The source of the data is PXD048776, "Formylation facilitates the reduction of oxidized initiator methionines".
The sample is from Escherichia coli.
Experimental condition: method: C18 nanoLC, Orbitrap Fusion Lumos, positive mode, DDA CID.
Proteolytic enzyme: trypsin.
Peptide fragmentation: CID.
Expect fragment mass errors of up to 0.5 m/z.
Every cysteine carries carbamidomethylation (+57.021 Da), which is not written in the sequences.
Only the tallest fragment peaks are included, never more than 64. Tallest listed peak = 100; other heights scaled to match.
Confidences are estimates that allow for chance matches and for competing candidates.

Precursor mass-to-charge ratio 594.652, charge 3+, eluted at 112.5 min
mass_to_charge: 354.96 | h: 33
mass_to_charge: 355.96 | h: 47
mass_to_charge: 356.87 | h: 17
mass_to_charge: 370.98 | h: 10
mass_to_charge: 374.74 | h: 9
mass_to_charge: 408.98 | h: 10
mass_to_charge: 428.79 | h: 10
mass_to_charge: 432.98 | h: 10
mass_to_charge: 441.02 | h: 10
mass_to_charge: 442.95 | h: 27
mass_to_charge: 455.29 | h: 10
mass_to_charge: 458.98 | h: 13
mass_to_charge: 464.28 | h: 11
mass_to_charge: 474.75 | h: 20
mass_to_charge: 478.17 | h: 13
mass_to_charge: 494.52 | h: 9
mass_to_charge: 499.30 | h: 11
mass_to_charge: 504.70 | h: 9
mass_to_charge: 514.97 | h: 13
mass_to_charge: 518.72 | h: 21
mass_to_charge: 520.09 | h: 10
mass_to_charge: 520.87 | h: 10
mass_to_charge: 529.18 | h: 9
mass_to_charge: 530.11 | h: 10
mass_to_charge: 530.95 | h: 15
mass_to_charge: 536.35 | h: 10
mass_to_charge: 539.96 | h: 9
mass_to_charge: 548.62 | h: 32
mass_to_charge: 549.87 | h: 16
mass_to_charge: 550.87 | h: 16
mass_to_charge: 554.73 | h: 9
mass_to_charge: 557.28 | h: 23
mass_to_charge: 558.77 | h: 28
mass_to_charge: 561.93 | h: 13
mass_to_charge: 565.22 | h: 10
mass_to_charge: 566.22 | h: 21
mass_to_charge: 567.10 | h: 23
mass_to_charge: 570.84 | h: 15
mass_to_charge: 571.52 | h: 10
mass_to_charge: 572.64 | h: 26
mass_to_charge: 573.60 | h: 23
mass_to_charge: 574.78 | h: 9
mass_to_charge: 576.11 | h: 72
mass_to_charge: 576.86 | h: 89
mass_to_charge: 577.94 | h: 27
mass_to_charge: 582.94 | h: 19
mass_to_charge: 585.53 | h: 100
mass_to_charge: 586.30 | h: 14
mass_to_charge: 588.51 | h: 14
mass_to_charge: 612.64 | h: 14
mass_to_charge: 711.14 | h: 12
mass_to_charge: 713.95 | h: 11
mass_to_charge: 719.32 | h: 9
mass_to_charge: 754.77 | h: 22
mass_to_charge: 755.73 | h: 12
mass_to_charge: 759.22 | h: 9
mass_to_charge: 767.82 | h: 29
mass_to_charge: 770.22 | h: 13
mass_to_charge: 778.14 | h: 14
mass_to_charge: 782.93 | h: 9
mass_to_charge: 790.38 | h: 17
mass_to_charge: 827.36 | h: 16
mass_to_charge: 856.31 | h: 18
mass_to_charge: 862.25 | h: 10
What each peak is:
- 827.36: y7
- 499.30: y9++ +AV
- 856.31: b11
- 428.79: b11++
- 588.51: b14++ +VGY
- 355.96: b9-H2O++
Best match: DSAGAAALAGAVGYFVLTK
Confidence: probable, 90%
PTMs: none; Chemical formula: C81H128N20O25; Monoisotopic mass: 1780.9359 Da; Intensity explained: 10%; Cleavages seen: 4 of 18; Protein match: PTS system N-acetylglucosamine-specific EIICBA component (nagE, P09323); Protein positions: 67-85; Neutral mass: 1780.934 Da